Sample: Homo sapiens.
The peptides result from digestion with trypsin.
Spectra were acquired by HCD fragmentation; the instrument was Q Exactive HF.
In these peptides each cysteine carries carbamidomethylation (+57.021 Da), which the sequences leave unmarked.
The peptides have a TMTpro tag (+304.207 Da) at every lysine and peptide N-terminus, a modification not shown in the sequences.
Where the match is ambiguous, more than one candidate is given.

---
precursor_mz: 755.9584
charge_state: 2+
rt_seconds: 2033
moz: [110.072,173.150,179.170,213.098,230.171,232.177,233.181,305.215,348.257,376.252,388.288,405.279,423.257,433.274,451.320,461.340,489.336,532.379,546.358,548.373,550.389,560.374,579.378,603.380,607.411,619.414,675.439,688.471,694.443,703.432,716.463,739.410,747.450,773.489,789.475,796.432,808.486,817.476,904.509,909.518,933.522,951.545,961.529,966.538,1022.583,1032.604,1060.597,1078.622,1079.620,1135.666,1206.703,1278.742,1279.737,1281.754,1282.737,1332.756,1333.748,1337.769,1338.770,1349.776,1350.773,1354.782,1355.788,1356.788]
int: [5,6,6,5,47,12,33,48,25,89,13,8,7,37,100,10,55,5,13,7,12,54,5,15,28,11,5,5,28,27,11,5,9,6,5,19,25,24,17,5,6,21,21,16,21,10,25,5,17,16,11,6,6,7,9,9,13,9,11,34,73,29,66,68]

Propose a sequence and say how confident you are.
ALAE(me)NSGVK, probability 90%

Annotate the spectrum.
tag ion 305.215, a1 348.257, b1 376.252, y1 451.320, a2 461.340, b2 489.336, a3 532.379, y2 550.389, b3 560.374, y3 607.411, a4 675.439, y4 694.443, b4 703.432, precursor-NH3^2 747.450, a5 789.475, y5 808.486, b5 817.476, b6 904.509, y6 951.545, b7 961.529, y7 1022.583, a8 1032.604, b8 1060.597, y8 1135.666

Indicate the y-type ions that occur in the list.
y1, y2, y3, y4, y5, y6, y7 and y8.

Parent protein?
T-complex protein 1 subunit theta (CCT8, P50990), residues 451 to 459.

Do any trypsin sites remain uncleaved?
No missed sites.

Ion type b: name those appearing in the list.
b1, b2, b3, b4, b5, b6, b7 and b8.